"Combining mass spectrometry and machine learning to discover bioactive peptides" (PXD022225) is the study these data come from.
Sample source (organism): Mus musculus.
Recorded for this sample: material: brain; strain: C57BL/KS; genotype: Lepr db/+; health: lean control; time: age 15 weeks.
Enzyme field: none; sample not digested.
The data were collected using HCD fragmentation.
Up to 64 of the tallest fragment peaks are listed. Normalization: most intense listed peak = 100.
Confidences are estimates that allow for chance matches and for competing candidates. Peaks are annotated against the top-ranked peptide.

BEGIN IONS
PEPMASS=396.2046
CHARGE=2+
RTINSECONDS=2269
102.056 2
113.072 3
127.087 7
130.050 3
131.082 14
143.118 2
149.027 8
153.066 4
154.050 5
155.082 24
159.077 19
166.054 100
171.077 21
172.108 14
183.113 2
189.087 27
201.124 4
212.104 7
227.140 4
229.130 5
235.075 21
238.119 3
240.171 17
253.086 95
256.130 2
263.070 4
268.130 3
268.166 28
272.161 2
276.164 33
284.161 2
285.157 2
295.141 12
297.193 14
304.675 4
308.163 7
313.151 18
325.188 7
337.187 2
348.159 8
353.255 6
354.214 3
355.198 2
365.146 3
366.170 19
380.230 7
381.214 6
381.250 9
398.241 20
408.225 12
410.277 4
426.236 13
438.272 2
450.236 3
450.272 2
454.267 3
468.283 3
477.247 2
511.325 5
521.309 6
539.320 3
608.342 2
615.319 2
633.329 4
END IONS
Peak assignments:
- y1 +M[Oxidation], 166.054
- y2 +S, 253.086
- y3 +L, 366.170
- y6 +PGI, 633.329
- b2 +TG, 159.077
- b3 +P, 256.130
- b4 +G, 313.151
- b5 +I, 426.236
- b6 +L, 539.320
- y1-CH4SO, 102.056
- y2-CH4SO, 189.087
- y2-H2O, 235.075
- y3-H2O, 348.159
- y6-H2O, 615.319
- b3-H2O, 238.119
- b4-H2O, 295.141
- b5-H2O, 408.225
- b6-H2O, 521.309
- b7-H2O, 608.342
- a2, 131.082
- a4, 285.157
- a5, 398.241
- a6, 511.325
- internal-GP-CO, 127.087
- internal-GP, 155.082
- internal-LS-H2O, 183.113
- internal-LS, 201.124
- internal-GPG, 212.104
- internal-PGI, 268.166
- internal-GPGI, 325.188
- internal-PGIL, 381.250
- internal-PGILS, 468.283
Best match: TGPGILSM[Oxidation] (80%); else TGPGLLSM[Oxidation] (15%)
The sequence fits with Ile and with Leu.
Precursor neutral mass: 790.395 Da